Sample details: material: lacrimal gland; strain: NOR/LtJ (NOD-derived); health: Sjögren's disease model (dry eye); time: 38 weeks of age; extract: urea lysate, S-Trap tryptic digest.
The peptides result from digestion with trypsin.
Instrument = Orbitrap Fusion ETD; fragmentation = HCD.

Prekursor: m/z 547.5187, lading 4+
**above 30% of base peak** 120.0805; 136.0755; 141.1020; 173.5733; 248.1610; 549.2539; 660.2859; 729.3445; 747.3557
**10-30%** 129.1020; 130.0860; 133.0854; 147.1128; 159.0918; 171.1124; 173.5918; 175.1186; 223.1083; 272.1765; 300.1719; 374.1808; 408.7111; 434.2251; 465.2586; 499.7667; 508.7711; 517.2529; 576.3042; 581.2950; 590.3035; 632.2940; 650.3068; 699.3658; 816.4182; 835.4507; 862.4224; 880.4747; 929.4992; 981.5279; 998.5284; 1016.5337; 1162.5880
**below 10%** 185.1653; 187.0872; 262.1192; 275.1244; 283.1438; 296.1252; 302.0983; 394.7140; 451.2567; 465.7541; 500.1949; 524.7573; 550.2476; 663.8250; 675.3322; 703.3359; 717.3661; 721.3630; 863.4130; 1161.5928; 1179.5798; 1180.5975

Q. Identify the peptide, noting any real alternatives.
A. LWLHHELSYFNPTDGETK - 0.99

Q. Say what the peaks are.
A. 120.0805 immonium F | 129.1020 y1-H2O | 130.0860 y1-NH3 | 136.0755 immonium Y | 147.1128 y1 | 159.0918 immonium W | 248.1610 y2 | 262.1192 int(FN) | 272.1765 a2 | 275.1244 int(HH) | 300.1719 b2 | 302.0983 int(DGE) | 374.1808 y7++ | 408.7111 b6++ | 434.2251 y4 | 465.2586 b7++ | 499.7667 b8-H2O++ | 508.7711 b8++ | 517.2529 int(LHHE) | 549.2539 y5 | 581.2950 b9-H2O++ | 590.3035 b9++ | 632.2940 y6-H2O | 650.3068 y6 | 729.3445 y7-H2O | 747.3557 y7 | 816.4182 b6 | 929.4992 b7 | 998.5284 b8-H2O | 1016.5337 b8 | 1161.5928 b9-H2O | 1162.5880 b9-H2O M+1